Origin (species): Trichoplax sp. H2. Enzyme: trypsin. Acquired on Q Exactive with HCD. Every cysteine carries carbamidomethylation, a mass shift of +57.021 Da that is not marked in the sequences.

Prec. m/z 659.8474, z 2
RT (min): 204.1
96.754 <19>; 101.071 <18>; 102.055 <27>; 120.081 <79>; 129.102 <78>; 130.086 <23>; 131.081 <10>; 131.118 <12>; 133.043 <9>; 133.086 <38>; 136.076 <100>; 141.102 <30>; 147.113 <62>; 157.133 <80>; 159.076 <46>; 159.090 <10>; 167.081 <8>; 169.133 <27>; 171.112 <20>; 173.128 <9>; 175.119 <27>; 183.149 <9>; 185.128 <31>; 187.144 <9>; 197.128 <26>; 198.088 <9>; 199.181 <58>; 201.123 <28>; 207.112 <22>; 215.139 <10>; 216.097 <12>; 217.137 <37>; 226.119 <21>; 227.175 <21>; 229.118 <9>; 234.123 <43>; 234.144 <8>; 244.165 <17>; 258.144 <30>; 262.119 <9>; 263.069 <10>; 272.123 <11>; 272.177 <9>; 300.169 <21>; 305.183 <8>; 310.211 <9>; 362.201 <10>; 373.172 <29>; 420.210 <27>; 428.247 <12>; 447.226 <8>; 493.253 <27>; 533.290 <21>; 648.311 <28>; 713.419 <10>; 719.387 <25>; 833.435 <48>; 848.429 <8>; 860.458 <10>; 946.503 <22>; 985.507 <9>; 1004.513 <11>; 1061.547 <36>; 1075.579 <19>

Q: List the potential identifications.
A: TGVDLNSVIDSAK
Certainty: near certain, 99%

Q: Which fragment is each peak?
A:
ion	m/z
y1	147.113
y3	305.183
y4	420.210
y5	533.290
y7	719.387
y8	833.435
y9	946.503
y10	1061.547
b2	159.076
b3	258.144
b4	373.172
y1-H2O	129.102
y1-NH3	130.086
y2-NH3	201.123
a2	131.081
int(GVD)	272.123